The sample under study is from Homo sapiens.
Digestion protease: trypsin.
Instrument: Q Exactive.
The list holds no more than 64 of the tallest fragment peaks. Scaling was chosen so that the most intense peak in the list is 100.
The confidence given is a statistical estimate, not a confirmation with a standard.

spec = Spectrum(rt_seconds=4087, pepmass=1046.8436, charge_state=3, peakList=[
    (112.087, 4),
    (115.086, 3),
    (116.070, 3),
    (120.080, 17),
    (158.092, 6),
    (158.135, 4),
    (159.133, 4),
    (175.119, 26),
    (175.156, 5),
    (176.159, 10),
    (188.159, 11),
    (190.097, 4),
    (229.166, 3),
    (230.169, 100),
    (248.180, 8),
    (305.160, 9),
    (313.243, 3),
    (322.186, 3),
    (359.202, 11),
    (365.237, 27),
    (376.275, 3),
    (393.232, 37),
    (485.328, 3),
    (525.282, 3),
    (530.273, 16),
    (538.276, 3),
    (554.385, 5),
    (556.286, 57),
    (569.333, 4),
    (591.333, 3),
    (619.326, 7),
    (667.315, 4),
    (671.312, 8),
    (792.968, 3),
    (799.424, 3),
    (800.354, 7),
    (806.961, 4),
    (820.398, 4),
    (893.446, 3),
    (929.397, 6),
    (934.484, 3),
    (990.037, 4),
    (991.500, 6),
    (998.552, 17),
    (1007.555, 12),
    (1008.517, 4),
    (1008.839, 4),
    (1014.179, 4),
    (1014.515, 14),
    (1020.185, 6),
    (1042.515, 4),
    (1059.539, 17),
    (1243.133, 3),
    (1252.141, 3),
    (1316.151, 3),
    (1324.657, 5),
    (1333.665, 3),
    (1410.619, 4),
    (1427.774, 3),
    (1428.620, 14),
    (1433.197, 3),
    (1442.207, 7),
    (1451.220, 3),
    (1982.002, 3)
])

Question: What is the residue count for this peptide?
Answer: 22 residues.

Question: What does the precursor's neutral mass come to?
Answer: 3137.509 Da, the result of (m/z minus 1.00728) times 3.

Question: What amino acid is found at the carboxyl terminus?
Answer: Residue: arginine (R).

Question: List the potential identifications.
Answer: {"[+229.1629]-YPESNRT[+79.9663]PVK[+229.1629]PSSVEEEDSFFR": "very strong"}

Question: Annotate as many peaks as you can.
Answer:
| m/z | ion |
|---|---|
| 112.087 | imm R-17 |
| 120.080 | imm F |
| 158.092 | y(1)-17 |
| 175.119 | y(1) |
| 230.169 | whole tag |
| 305.160 | y(2)-17 |
| 322.186 | y(2) |
| 365.237 | a(1) |
| 393.232 | b(1) |
| 530.273 | b(7)-98^2 |
| 538.276 | y(4)-18 |
| 554.385 | internal-PVK[+229.1629] |
| 556.286 | y(4) |
| 591.333 | a(3) |
| 619.326 | b(3) |
| 671.312 | y(5) |
| 800.354 | y(6) |
| 806.961 | b(10)-98^2 |
| 820.398 | b(5) |
| 893.446 | y(13)^2 |
| 929.397 | y(7) |
| 991.500 | b(13)^2 |
| 1014.179 | p-98^3 |
| 1014.515 | p-98^3 iso1 |
| 1059.539 | b(7)-98 |
| 1243.133 | b(18)-98^2 |
| 1324.657 | y(21)-98^2 |
| 1410.619 | y(12)-18 |
| 1428.620 | y(12) |
| 1982.002 | b(13) |

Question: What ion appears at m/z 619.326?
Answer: The peak at m/z 619.326 is the ion b(3), which here means the first 3 residues (YPE), charge 1+.